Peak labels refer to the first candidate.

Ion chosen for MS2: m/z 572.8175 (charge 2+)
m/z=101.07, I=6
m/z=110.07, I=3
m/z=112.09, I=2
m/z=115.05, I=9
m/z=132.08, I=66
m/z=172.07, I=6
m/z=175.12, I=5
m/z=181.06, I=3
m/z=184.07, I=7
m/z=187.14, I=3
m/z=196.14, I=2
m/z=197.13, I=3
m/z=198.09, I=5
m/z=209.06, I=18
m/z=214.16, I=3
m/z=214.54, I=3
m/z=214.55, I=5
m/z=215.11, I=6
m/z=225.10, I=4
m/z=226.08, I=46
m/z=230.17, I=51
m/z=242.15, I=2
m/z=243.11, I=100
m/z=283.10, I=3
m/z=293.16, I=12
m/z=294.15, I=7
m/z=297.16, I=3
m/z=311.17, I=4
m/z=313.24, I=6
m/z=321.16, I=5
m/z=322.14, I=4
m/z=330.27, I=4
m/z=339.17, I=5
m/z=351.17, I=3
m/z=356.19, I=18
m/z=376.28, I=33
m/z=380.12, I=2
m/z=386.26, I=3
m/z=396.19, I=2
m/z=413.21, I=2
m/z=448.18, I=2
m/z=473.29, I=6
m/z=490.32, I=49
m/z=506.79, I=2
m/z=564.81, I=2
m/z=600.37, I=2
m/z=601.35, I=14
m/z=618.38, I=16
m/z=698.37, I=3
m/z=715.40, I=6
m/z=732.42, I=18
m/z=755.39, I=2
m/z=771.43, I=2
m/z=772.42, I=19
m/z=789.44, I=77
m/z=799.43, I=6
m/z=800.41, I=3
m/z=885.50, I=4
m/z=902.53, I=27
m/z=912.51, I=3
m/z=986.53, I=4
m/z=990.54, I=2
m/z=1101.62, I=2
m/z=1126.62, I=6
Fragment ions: y1 376.28; y2 490.32; y3 618.38; y4 732.42; y5 789.44; y6 902.53; b2 243.11; b3 356.19; b4 413.21; y2-NH3 473.29; y3-H2O 600.37; y3-NH3 601.35; y4-NH3 715.40; y5-NH3 772.42; y6-NH3 885.50; b2-H2O 225.10; b2-NH3 226.08; b3-NH3 339.17; b4-NH3 396.19; a2 215.11; GN internal 172.07; QI-CO internal 214.16; QI internal 242.15; imm. Q 101.07; whole tag 230.17
Rank 1: NQIGNQNK[TMT6plex], 99%
Molecular formula: C44[13C]4H82N15[15N]O16 | Explained intensity: 70% | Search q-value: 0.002 | Protein match: Early endosome antigen 1 (EEA1, Q15075) | Stretches of unproven order: N1-Q2

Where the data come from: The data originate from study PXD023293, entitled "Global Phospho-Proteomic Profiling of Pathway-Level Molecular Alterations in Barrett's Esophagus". The sample is from Homo sapiens. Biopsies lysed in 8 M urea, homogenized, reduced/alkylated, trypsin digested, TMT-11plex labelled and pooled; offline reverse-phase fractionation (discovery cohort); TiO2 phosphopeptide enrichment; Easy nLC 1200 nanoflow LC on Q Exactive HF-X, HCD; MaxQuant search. Proteolysis: trypsin. The instrument was Q Exactive HF-X. Note that fragments of known charge are reported as if singly charged.